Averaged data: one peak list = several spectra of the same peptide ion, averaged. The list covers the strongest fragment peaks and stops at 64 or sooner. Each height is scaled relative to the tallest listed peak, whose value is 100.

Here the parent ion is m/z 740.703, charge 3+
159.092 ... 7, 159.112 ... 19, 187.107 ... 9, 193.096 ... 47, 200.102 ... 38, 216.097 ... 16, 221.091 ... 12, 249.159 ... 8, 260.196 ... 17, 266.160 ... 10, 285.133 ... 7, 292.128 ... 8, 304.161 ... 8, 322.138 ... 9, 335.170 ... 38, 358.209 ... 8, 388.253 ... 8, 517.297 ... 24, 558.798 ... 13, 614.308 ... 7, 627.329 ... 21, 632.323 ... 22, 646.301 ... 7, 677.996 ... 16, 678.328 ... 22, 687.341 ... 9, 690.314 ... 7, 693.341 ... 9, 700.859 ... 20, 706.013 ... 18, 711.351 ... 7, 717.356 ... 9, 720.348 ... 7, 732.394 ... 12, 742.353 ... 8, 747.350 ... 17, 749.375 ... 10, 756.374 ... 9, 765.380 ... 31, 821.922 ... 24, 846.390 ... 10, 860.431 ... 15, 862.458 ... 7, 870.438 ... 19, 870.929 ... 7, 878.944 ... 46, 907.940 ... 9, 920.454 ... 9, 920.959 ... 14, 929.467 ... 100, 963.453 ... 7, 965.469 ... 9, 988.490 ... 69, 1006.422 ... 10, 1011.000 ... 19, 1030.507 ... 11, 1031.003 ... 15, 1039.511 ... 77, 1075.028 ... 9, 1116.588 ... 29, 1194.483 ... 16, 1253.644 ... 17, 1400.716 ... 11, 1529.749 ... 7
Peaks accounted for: [(260.196, "y2"), (388.253, "y3"), (517.297, "y4"), (632.323, "y5"), (747.350, "y6"), (860.431, "y7"), (988.490, "y9"), (1116.588, "y10"), (558.798, "y10(2+)"), (1253.644, "y11"), (627.329, "y11(2+)"), (1400.716, "y12"), (700.859, "y12(2+)"), (1529.749, "y13"), (765.380, "y13(2+)"), (821.922, "y14(2+)"), (878.944, "y15(2+)"), (929.467, "y16(2+)"), (1011.000, "y17(2+)"), (1039.511, "y18(2+)"), (693.341, "y18(3+)"), (1075.028, "y19(2+)"), (200.102, "b3"), (614.308, "y5-H2O"), (756.374, "y13-H2O(2+)"), (870.438, "y15-NH3(2+)"), (920.454, "y16-H2O(2+)"), (920.959, "y16-NH3(2+)"), (1030.507, "y18-H2O(2+)"), (1031.003, "y18-NH3(2+)"), (193.096, "internal-GY-CO"), (216.097, "internal-TN"), (221.091, "internal-GY"), (266.160, "internal-HK"), (285.133, "internal-FH"), (292.128, "internal-AGY"), (322.138, "internal-GYT"), (870.929, "y15-NH3(2+) iso1")]
Sequence: AAGYTNIEFHKGALDDEQLK (confidence 0.99)
Mods: none; Molecular formula: C98H150N26O33; Theoretical neutral mass: 2219.0859 Da; Intensity explained: 74%; Protein: D-3-phosphoglycerate dehydrogenase (serA, P0A9T0)

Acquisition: Sample: Escherichia coli. The experiment used HCD for fragmentation.